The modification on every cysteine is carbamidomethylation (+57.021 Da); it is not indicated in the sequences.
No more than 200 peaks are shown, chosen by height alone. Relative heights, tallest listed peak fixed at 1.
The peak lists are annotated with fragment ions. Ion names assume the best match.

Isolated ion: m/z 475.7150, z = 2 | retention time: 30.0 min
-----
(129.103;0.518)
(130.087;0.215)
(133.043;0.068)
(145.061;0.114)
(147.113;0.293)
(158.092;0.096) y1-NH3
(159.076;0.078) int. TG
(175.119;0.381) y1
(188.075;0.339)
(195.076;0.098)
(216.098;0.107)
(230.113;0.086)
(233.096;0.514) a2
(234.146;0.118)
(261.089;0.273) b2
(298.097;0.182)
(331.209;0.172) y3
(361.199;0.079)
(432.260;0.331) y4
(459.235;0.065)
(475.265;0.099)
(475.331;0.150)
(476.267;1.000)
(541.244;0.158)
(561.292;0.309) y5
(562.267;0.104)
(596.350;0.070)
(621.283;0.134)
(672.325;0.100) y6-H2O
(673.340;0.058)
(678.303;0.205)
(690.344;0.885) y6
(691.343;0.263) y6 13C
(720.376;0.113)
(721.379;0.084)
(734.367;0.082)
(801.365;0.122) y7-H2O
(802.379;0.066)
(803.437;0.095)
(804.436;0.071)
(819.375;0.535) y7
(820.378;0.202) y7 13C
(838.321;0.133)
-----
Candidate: MEEETGVR - 0.99
PTMs: none; Matched intensity: 46%; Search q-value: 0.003; Protein: Pinin (Pnn, D3ZAY8); Location: 365-372

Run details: The sample was sourced from Rattus norvegicus. Digest: trypsin. The instrument used was Q Exactive.